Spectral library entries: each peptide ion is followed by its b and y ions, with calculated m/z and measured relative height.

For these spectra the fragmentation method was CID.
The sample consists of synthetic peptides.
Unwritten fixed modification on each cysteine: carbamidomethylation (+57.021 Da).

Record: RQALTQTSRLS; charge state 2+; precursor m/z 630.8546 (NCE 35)
219.13,0.010 [y2]
285.17,0.020 [b2]
356.20,0.030 [b3]
375.24,0.010 [y3]
400.22,0.010 [b7²⁺]
462.27,0.030 [y4]
469.29,0.110 [b4]
521.79,1.000 [b9²⁺]
552.80,0.030 [y10²⁺]
563.31,0.040 [y5]
570.34,0.130 [b5]
578.33,0.170 [b10²⁺]
691.37,0.030 [y6]
698.39,0.130 [b6]
792.42,0.060 [y7]
799.44,0.090 [b7]
886.47,0.100 [b8]
905.51,0.060 [y8]
976.54,0.130 [y9]
1104.60,0.190 [y10]

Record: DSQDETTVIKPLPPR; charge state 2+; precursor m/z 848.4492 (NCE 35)
272.17,0.020 [y2]
331.12,0.030 [b3]
369.22,0.340 [y3]
410.77,0.040 [y7²⁺]
446.15,0.060 [b4]
460.31,0.020 [y8²⁺]
482.31,0.030 [y4]
510.83,0.020 [y9²⁺]
559.27,0.010 [b10²⁺]
561.36,0.080 [y10²⁺]
575.19,0.070 [b5]
579.36,1.000 [y5]
607.80,0.030 [b11²⁺]
625.88,0.280 [y11²⁺]
664.34,0.020 [b12²⁺]
676.24,0.060 [b6]
683.39,0.090 [y12²⁺]
707.46,0.610 [y6]
747.42,0.120 [y13²⁺]
761.39,0.040 [b14²⁺]
777.29,0.040 [b7]
790.94,0.640 [y14²⁺]
820.54,0.530 [y7]
876.36,0.090 [b8]
919.61,0.180 [y8]
989.44,0.150 [b9]
1020.66,0.220 [y9]
1121.70,0.220 [y10]
1214.59,0.020 [b11]
1250.75,0.050 [y11]
1327.67,0.080 [b12]
1365.77,0.060 [y12]
1424.73,0.020 [b13]
1521.78,0.020 [b14]

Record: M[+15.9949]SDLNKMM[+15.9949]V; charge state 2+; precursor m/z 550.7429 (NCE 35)
235.07,0.050 [b2]
265.12,0.080 [y2]
350.10,0.080 [b3]
353.17,0.020 [b6²⁺]
376.20,0.020 [y6²⁺]
396.16,0.060 [y3]
418.69,0.020 [b7²⁺]
433.71,0.120 [y7²⁺]
463.19,0.050 [b4]
477.23,0.060 [y8²⁺]
492.20,1.000 [b8²⁺]
524.26,0.070 [y4]
577.23,0.030 [b5]
638.30,0.080 [y5]
705.32,0.070 [b6]
751.38,0.050 [y6]
836.36,0.110 [b7]
866.41,0.040 [y7]
953.44,0.020 [y8]
983.40,0.020 [b8]

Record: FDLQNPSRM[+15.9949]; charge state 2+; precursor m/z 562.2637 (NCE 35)
166.05,0.080 [y1]
263.10,0.120 [b2]
322.15,0.050 [y2]
374.67,0.020 [y6²⁺]
376.19,0.130 [b3]
409.19,0.050 [y3]
431.22,0.160 [y7²⁺]
479.74,0.140 [b8²⁺]
488.73,0.070 [y8²⁺]
504.25,0.200 [b4]
506.24,1.000 [y4]
618.29,0.360 [b5]
620.28,0.620 [y5]
715.34,0.020 [b6]
748.34,0.210 [y6]
802.37,0.020 [b7]
861.42,0.100 [y7]
958.47,0.270 [b8]
976.45,0.020 [y8]